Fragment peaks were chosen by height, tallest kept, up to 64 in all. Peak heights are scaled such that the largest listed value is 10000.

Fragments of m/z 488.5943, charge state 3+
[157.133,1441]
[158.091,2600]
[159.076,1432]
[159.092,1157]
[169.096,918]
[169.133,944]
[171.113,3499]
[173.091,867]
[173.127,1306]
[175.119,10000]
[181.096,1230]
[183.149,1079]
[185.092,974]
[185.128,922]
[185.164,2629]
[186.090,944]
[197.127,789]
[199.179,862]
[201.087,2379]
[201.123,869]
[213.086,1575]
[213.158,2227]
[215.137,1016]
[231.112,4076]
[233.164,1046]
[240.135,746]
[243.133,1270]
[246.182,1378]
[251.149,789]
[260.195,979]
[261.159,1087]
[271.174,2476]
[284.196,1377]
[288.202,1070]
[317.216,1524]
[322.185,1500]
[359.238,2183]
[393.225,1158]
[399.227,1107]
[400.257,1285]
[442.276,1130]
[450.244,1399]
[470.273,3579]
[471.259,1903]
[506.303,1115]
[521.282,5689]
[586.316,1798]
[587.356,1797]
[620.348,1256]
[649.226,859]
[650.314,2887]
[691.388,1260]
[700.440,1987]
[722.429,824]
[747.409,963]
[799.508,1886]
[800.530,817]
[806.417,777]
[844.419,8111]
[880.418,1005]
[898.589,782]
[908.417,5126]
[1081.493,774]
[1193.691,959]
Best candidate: IVAVGSMDAVAQFR
Confidence in the match: 0.99
Protein: Metal-dependent amidohydrolase (TAT secreted) (Rmet_0005, Q1LSI5) | Residues: 85-98 | Precursor neutral mass: 1462.761 Da
Matched peaks:
- 158.091: y1-17
- 175.119: y1
- 185.164: a2
- 213.158: b2
- 284.196: b3
- 322.185: y2
- 450.244: y3
- 521.282: y4
- 620.348: y5
- 691.388: y6
- 806.417: y7
- 844.419: b9
- 1081.493: y10

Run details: Source species: Cupriavidus metallidurans CH34. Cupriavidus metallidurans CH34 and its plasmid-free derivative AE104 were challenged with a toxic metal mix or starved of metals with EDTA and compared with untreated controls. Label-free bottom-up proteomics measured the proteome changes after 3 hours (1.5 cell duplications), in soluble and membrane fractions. Conditions of this sample: medium: Tris-buffered mineral salt medium with sodium gluconate. Digested with trypsin. Instrument: Orbitrap Exploris 480, HCD.